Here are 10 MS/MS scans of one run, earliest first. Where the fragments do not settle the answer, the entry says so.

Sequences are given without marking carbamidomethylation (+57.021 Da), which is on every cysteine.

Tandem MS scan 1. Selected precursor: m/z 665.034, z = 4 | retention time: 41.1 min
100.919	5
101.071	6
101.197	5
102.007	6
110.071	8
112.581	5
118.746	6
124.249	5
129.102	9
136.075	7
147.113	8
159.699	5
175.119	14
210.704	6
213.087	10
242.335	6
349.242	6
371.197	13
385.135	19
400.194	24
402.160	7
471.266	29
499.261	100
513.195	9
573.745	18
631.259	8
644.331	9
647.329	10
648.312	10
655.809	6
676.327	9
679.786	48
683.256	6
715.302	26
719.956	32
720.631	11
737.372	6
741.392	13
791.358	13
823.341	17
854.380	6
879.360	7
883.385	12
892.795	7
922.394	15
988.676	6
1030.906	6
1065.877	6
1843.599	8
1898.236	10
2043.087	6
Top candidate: RGDAVPN[+0.9840]GDQSEAPDSHMDEEATAR as its M+1 isotope (prob. 90%)
Modifications: deamidation on N7
Protein match: Importin subunit alpha (AXG93_3902s1070, A0A176WBE4)
Fragment assignments:
499.261 b5
679.786 y12²⁺
719.956 y20³⁺
471.266 a5
715.302 y13²⁺
400.194 b4
385.135 PN[+0.9840]GD internal
573.745 y10²⁺
823.341 y15²⁺
922.394 y8
175.119 y1
791.358 y7
883.385 b9
213.087 PN[+0.9840] internal
513.195 PN[+0.9840]GDQ internal
676.327 y6
110.071 imm H
631.259 y11²⁺
101.071 imm Q
1030.906 y19²⁺

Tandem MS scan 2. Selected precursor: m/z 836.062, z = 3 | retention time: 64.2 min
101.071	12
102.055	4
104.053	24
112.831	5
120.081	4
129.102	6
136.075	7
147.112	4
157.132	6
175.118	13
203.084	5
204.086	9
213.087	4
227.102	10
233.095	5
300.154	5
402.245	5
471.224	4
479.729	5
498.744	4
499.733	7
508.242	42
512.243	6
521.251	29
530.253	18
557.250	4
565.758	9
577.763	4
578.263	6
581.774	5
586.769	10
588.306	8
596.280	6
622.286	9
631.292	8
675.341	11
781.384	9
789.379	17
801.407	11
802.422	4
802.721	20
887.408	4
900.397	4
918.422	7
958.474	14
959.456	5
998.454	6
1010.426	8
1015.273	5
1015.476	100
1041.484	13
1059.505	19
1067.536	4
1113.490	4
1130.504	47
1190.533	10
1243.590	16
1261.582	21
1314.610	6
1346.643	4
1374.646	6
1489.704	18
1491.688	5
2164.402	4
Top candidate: ENLRGESTATMAIDPENSGENIR as its M+2 isotope (prob. 99%)
Modifications: none
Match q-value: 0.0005
Fragment assignments:
1015.476 y9
1130.504 y10
508.242 y9²⁺
521.251 b10-H2O²⁺
104.053 imm M
1261.582 b12
1059.505 b10
530.253 b10²⁺
1489.704 b14
789.379 y7
1243.590 y11
958.474 b9
1041.484 b10-H2O
175.118 y1
675.341 y6
227.102 PE internal
1190.533 b11
586.769 b11-H2O²⁺
622.286 b12-H2O²⁺
565.758 y10²⁺
631.292 b12²⁺
588.306 y5
918.422 y8
499.733 y9-NH3²⁺
998.454 y9-NH3
1374.646 b13
1314.610 y12
402.245 y3
300.154 AID internal
233.095 TM internal
479.729 b9²⁺
203.084 MA internal
887.408 b8
1113.490 y10-NH3
213.087 DP internal
102.055 a1
471.224 b9-NH3²⁺
557.250 y10-NH3²⁺

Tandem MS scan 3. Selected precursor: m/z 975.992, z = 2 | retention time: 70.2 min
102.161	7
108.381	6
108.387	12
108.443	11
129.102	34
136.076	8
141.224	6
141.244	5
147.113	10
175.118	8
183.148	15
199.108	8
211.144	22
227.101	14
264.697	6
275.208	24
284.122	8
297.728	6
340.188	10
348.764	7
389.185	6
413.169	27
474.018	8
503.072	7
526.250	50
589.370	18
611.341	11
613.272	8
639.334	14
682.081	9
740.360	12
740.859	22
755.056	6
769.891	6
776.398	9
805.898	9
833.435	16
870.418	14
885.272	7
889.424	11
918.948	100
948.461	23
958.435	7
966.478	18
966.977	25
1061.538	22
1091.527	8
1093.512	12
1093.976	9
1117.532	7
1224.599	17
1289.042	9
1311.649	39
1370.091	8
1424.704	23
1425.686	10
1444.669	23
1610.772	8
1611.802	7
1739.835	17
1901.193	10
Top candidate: IPEGELSYIDEDNSLKK as its M+1 isotope (prob. 99%)
Modifications: none
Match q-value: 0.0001
Fragment assignments:
918.948 y16²⁺
526.250 b5
1311.649 y11
129.102 y1-H2O
413.169 PEGE internal
966.977 precursor-NH3²⁺
275.208 y2
1424.704 y12
948.461 y8
1061.538 y9
211.144 b2
589.370 y5
966.478 precursor-H2O²⁺
1224.599 y10
1739.835 y15
833.435 y7
183.148 a2
639.334 b6
870.418 y15²⁺
227.101 PE internal
611.341 a6
889.424 b8
147.113 y1
340.188 b3
805.898 y14²⁺
1610.772 y14
284.122 PEG internal
199.108 PE-CO internal
136.076 imm Y
1117.532 b10

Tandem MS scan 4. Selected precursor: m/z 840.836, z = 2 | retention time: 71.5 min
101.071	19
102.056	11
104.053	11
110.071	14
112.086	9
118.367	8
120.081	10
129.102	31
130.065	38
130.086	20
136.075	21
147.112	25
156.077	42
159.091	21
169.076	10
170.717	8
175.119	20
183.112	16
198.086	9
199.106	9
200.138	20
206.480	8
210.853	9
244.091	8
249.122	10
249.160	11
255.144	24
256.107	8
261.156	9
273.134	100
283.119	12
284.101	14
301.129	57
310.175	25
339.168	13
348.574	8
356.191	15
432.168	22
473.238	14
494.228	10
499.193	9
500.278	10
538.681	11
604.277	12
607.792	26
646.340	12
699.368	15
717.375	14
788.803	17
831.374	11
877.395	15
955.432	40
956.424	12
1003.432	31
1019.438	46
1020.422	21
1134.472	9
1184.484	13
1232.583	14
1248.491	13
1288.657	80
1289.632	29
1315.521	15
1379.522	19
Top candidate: NWMNDPNGM[+15.9949]MYYK as its M+1 isotope (prob. 95%)
Modifications: oxidation on M9
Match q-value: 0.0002
Fragment assignments:
273.134 a2
301.129 b2
1019.438 y8
955.432 y8-CH4SO
129.102 y1-H2O
147.112 y1
310.175 y2
432.168 b3
136.075 imm Y
159.091 imm W
130.086 y1-NH3
284.101 b2-NH3
473.238 y3
1248.491 y10
604.277 y4
283.119 b2-H2O
104.053 imm M

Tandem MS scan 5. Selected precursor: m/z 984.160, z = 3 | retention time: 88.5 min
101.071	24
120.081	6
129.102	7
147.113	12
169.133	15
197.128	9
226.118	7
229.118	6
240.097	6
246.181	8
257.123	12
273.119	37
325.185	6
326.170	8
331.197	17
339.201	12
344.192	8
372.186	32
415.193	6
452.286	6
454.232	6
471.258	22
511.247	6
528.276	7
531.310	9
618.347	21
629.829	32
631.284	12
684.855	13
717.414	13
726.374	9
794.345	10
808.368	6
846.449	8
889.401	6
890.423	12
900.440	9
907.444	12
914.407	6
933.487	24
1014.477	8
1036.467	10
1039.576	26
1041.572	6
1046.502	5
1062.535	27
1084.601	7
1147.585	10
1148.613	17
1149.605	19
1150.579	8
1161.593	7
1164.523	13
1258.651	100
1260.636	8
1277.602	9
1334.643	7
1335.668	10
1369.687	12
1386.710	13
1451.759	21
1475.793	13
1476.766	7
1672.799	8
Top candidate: SGQVVCYLEQLGTQQPVESEVSGEVVK as its M+1 isotope (prob. 99%)
Modifications: only the fixed ones
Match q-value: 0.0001
Protein match: Lipoyl-binding domain-containing protein (AXG93_2210s1080, A0A176VWN7)
Fragment assignments:
1258.651 y12
273.119 b3
629.829 y12²⁺
372.186 b4
1062.535 y10
933.487 y9
101.071 imm Q
471.258 b5
618.347 y6
169.133 PV-CO internal
1386.710 y13
1164.523 b10
684.855 y13-H2O²⁺
717.414 y7
1369.687 y13-NH3
257.123 QQ internal
147.113 y1
631.284 b6
890.423 b8-NH3
907.444 b8
794.345 b7
1036.467 b9
197.128 PV internal
1277.602 b11
531.310 y5
344.192 a4
846.449 y8
246.181 y2
326.170 PVE internal
1161.593 y11
226.118 QP internal
1334.643 b12
129.102 y1-H2O
415.193 GTQQ internal
229.118 VE internal
325.185 QPV internal
454.232 b5-NH3

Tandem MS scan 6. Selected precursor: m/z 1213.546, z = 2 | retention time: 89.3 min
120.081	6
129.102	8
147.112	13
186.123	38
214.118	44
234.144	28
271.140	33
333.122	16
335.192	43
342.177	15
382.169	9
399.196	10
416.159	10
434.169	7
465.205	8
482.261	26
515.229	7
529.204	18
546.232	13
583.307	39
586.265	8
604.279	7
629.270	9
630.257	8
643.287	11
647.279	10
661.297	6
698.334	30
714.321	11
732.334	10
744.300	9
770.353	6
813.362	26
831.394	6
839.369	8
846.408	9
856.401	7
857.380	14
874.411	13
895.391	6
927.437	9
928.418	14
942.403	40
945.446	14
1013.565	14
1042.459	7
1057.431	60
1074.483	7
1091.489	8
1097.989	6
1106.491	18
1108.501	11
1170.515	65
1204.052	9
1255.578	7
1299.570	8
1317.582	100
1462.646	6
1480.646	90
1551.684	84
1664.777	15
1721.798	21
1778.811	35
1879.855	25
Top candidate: NVGAGM[+15.9949]TGGLAYFLDEDDTFTSK as its M+1 isotope (prob. 99%)
Modifications: oxidation on M6
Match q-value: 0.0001
Protein match: glutamate synthase (ferredoxin) (AXG93_3217s1470, A0A176VWF3)
Fragment assignments:
1317.582 y11
1480.646 y12
1551.684 y13
1170.515 y10
1057.431 y9
214.118 b2
335.192 y3
942.403 y8
583.307 y5
186.123 a2
1778.811 y16
271.140 b3
698.334 y6
234.144 y2
813.362 y7
482.261 y4
1879.855 y17
1721.798 y15
529.204 b6-NH3
1106.491 y21²⁺
333.122 GAGM[+15.9949] internal
342.177 b4
1664.777 y14
945.446 b11
928.418 b11-NH3
857.380 b10-NH3
546.232 b6
874.411 b10
147.112 y1
1108.501 b12
647.279 b7
399.196 b5
629.270 b7-H2O
382.169 b5-NH3
846.408 a10
744.300 b9-NH3
927.437 b11-H2O
630.257 b7-NH3
129.102 y1-H2O
1091.489 b12-NH3
1299.570 y11-H2O
1042.459 y19²⁺
1255.578 b13
856.401 b10-H2O
1462.646 y12-H2O
120.081 imm F

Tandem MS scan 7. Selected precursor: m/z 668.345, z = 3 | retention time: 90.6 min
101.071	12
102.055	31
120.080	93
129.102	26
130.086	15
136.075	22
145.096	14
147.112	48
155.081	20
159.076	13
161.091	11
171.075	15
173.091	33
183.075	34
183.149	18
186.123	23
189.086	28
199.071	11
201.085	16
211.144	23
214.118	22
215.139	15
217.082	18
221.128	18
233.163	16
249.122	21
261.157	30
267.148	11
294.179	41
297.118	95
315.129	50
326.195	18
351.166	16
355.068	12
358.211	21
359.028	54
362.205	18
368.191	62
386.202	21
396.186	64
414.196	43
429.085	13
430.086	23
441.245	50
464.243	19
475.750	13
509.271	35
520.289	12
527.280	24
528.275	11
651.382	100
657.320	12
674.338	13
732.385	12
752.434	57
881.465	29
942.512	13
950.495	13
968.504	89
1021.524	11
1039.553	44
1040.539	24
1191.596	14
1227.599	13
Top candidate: EANVIFTSTASETPLFFK as its M+1 isotope (prob. 99%)
Modifications: none
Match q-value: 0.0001
Protein match: Glutamyl-tRNA reductase (AXG93_2145s1320, A0A176VZK7)
Fragment assignments:
651.382 y5
297.118 b3-H2O
120.080 imm F
968.504 y8
396.186 b4-H2O
752.434 y6
315.129 b3
441.245 y3
147.112 y1
1039.553 y9
414.196 b4
294.179 y2
509.271 b5-H2O
183.075 b2-H2O
173.091 a2
102.055 a1
261.157 IF internal
881.465 y7
189.086 TS internal
129.102 y1-H2O
527.280 b5
186.123 NV-CO internal
211.144 PL internal
214.118 NV internal
386.202 a4
358.211 PLF internal
249.122 FT internal
221.128 y3²⁺
217.082 SE internal
326.195 y5²⁺
362.205 IFT internal
183.149 PL-CO internal
201.085 b2
233.163 IF-CO internal
171.075 TS-H2O internal
130.086 y1-NH3
674.338 b6
159.076 AS internal
475.750 y8-H2O²⁺
950.495 y8-H2O
657.320 b6-NH3
1021.524 y9-H2O
161.091 TS-CO internal
199.071 SE-H2O internal

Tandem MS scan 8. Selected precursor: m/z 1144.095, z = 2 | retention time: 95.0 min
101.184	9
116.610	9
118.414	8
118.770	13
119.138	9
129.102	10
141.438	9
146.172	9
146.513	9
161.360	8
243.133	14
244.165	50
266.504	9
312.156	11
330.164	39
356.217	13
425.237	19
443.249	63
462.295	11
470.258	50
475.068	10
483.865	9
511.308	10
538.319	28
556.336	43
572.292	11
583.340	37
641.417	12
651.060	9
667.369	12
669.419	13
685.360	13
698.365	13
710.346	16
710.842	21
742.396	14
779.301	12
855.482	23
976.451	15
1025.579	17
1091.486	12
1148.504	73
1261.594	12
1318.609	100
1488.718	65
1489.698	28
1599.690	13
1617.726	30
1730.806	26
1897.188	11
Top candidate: ISELLLEGIGIGDYDDLPEPK as its M+1 isotope (prob. 98%)
Modifications: none
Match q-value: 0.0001
Fragment assignments:
1318.609 y12
1148.504 y10
1488.718 y14
443.249 b4
470.258 y4
244.165 y2
556.336 b5
330.164 b3
583.340 y5
538.319 b5-H2O
855.482 b8
425.237 b4-H2O
1025.579 b10
976.451 y8
243.133 EL internal
698.365 y6
669.419 b6
356.217 ELL internal
1261.594 y11
641.417 a6
1091.486 y9
312.156 b3-H2O
129.102 y1-H2O

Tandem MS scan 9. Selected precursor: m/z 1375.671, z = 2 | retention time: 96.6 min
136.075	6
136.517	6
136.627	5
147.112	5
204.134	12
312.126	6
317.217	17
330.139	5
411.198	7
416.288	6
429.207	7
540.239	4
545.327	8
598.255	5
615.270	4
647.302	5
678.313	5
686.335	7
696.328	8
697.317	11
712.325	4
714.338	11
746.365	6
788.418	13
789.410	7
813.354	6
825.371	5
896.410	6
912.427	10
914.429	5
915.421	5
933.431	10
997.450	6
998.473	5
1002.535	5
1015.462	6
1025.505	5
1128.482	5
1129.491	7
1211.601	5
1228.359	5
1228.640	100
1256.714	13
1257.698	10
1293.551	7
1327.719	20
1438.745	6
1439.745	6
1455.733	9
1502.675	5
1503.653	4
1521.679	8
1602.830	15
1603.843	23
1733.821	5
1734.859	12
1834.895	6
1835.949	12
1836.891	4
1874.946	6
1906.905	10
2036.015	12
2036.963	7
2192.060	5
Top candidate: GANSVEGVEATMFQVPETLNEEVLGK as its M+2 isotope (prob. 95%)
Modifications: none
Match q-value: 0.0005
Protein match: NAD(P)H dehydrogenase (quinone) (AXG93_4085s1300, A0A176WHV2)
Fragment assignments:
1228.640 y11
1603.843 y14 iso1
1327.719 y12
317.217 y3
1602.830 y14
788.418 y7
204.134 y2
697.317 b8-NH3
714.338 b8
696.328 b8-H2O
545.327 y5
429.207 b5
411.198 b5-H2O
1129.491 b12-NH3
896.410 b10-H2O
1015.462 b11
416.288 y4
1439.745 y13-NH3 iso1
1834.895 y16
997.450 b11-H2O
1438.745 y13-NH3
312.126 b4-H2O
914.429 b10
825.371 b9-H2O
1002.535 y9
1128.482 b12-H2O
1502.675 b15-H2O
147.112 y1
330.139 b4
1211.601 y11-NH3
615.270 b7
1503.653 b15-NH3
540.239 b6-H2O

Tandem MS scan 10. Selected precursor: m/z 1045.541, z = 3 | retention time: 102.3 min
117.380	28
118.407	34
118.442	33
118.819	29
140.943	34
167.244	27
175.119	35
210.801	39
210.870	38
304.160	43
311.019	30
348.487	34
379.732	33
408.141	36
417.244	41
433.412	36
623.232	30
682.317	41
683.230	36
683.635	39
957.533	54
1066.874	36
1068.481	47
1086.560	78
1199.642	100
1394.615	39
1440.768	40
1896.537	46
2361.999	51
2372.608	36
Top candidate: SQDYEIGDGTTGVVVTAGALLEQAEVLLER as its M+1 isotope (prob. 60%)
Fragment assignments:
1199.642 y10
1086.560 y9
957.533 y8
304.160 y2
417.244 y3
408.141 DYE internal
175.119 y1
623.232 b5

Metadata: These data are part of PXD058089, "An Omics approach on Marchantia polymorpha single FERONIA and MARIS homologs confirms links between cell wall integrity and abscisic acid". Biological source: Marchantia polymorpha. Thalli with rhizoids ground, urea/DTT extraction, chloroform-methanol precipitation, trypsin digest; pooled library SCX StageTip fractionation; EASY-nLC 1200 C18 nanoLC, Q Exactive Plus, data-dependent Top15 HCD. Conditions of this sample: run type: fraction series; material: thallus with rhizoids; pooled conditions: Tak-1, Tak-2, Mpfer-1, Mpmri-1; extract: strong cation exchange fractionation; fraction: SCX fraction 6. Proteolysis was carried out with trypsin. The measurements used Q Exactive Plus as the mass spectrometer and HCD for fragmentation.